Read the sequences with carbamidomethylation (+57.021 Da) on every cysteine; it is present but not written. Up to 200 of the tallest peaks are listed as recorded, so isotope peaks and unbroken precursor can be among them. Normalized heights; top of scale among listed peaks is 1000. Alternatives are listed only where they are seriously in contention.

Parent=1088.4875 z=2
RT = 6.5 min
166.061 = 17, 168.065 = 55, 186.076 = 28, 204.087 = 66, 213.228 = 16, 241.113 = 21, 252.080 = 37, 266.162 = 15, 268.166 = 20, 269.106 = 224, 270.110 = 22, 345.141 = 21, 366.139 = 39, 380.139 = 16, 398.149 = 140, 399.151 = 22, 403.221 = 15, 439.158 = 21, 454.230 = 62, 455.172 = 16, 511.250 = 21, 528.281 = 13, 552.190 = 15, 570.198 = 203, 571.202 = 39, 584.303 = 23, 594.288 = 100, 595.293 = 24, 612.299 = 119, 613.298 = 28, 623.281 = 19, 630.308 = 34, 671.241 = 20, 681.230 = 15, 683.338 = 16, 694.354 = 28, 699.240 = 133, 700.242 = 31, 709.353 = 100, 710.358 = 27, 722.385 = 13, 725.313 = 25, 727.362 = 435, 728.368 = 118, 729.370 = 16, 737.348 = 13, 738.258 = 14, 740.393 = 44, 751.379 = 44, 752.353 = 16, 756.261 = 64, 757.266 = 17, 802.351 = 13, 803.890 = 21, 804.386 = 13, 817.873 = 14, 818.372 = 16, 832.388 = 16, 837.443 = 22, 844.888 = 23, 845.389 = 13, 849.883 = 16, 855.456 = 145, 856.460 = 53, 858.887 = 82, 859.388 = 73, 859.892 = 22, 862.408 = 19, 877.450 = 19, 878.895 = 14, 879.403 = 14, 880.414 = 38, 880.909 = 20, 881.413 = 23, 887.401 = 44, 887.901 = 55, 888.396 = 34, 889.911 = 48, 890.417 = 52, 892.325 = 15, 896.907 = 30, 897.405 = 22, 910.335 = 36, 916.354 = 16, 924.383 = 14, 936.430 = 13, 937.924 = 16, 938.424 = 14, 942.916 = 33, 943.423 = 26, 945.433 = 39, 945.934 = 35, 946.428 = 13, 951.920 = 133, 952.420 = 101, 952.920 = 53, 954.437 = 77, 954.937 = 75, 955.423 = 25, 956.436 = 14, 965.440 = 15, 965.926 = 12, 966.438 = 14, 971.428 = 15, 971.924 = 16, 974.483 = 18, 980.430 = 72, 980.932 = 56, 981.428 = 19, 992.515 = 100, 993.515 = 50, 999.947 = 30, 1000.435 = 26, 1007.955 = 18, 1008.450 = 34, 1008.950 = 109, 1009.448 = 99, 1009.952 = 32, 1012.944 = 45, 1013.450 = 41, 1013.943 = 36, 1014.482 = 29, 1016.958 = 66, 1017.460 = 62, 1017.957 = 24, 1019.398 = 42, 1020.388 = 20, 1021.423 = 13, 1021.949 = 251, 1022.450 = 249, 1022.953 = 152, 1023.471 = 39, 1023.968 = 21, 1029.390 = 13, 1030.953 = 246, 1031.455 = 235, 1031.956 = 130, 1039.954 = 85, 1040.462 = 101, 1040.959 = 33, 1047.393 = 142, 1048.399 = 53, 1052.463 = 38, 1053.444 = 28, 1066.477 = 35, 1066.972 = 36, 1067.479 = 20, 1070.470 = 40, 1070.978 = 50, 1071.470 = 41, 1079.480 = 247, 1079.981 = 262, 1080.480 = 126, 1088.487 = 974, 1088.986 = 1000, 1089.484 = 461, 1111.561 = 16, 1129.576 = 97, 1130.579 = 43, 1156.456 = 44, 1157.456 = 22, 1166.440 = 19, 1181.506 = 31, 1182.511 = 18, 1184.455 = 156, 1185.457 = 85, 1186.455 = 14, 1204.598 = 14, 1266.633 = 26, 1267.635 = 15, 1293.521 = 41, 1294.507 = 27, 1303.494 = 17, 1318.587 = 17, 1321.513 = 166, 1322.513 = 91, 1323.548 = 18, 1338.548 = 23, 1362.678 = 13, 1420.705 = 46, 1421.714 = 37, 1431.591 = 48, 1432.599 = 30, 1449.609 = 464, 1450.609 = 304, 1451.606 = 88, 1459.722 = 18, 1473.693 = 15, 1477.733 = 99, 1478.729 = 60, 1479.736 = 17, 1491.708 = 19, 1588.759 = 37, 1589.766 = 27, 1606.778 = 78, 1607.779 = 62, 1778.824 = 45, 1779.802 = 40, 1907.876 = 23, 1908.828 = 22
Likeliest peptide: MHEGDEGPGHHHKPGLGEGTP (99%)
Modified residues: none | Calculated monoisotopic mass: 2174.9552 Da | Precursor error: +2.4 ppm | Explained intensity: 81% | Cleavages seen: 18 of 20 | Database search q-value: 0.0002 | Protein: Protein S100-A9 (S100A9, P06702) | Position in protein: 94-114 | Precursor neutral mass: 2174.960 Da | Order not shown by the fragments: M1-H2, P8-G9
Fragment ions: a2 = 241.11, int. HK = 266.16, int. PGL = 268.17, b2 = 269.11, b2 M+1 = 270.11, int. GEGT = 345.14, b3-H2O = 380.14, b3 = 398.15, int. DEGP = 399.15, int. HHK = 403.22, int. HEGD = 439.16, int. PGLGE = 454.23, b4 = 455.17, int. PGLGEG = 511.25, b5-H2O = 552.19, b5 = 570.20, b5 M+1 = 571.20, y7-H2O = 612.30, y7-H2O M+1 = 613.30, y7 = 630.31, a6 = 671.24, b6-H2O = 681.23, int. PGHHHK = 694.35, b6 = 699.24, b6 M+1 = 700.24, y8-H2O = 709.35, y8-H2O M+1 = 710.36, b13^2 = 725.31, y8 = 727.36, y8 M+1 = 728.37, y8 M+2 = 729.37, b7-H2O = 738.26, b7 = 756.26, b7 M+1 = 757.27, b15^2 = 802.35, y16^2 = 803.89, y16^2 M+1 = 804.39, y9-H2O = 837.44, b16-H2O^2 = 849.88, y9 = 855.46, y9 M+1 = 856.46, b16^2 = 858.89, b16^2 M+1 = 859.39, b16^2 M+2 = 859.89, b17^2 = 887.40, b17^2 M+1 = 887.90, b17^2 M+2 = 888.40, y18^2 = 889.91, y18^2 M+1 = 890.42, b9-H2O = 892.33, b9 = 910.34, b18-H2O^2 = 942.92, b18-H2O^2 M+1 = 943.42, y19-H2O^2 = 945.43, y19-H2O^2 M+1 = 945.93, y19-H2O^2 M+2 = 946.43, b18^2 = 951.92, b18^2 M+1 = 952.42, b18^2 M+2 = 952.92, y19^2 = 954.44, y19^2 M+1 = 954.94, b19-H2O^2 = 971.43, b19-H2O^2 M+1 = 971.92, b19^2 = 980.43, b19^2 M+1 = 980.93, b19^2 M+2 = 981.43, y10 = 992.52, y10 M+1 = 993.52, a10 = 1019.40, b20-H2O^2 = 1021.95, b20-H2O^2 M+1 = 1022.45, b20-H2O^2 M+2 = 1022.95, b10-H2O = 1029.39, b20^2 = 1030.95, b20^2 M+1 = 1031.46, b20^2 M+2 = 1031.96, b10 = 1047.39, b10 M+1 = 1048.40, prec-H2O^2 = 1079.48, prec-H2O^2 M+1 = 1079.98, prec-H2O^2 M+2 = 1080.48, prec^2 = 1088.49, prec^2 M+1 = 1088.99, prec^2 M+2 = 1089.48, y11-H2O = 1111.56, y11 = 1129.58, y11 M+1 = 1130.58, a11 = 1156.46, a11 M+1 = 1157.46, b11-H2O = 1166.44, b11 = 1184.46, b11 M+1 = 1185.46, b11 M+2 = 1186.46, y12 = 1266.63, y12 M+1 = 1267.64, a12 = 1293.52, b12-H2O = 1303.49, b12 = 1321.51, b12 M+1 = 1322.51, y14 = 1420.71, y14 M+1 = 1421.71, b13-H2O = 1431.59, b13-H2O M+1 = 1432.60, b13 = 1449.61, b13 M+1 = 1450.61, b13 M+2 = 1451.61, y15-H2O = 1459.72, y15 = 1477.73, y15 M+1 = 1478.73, y15 M+2 = 1479.74, y16-H2O = 1588.76, y16-H2O M+1 = 1589.77, y16 = 1606.78, y16 M+1 = 1607.78, y18 = 1778.82, y19 = 1907.88

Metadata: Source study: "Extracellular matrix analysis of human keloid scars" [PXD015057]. The sample material stems from Homo sapiens. Recorded for this sample: material: dermis (de-epithelialized skin); extract: 0.5 M sodium chloride (loosely bound ECM fraction). Enzyme: trypsin. Analysis was carried out on Q Exactive.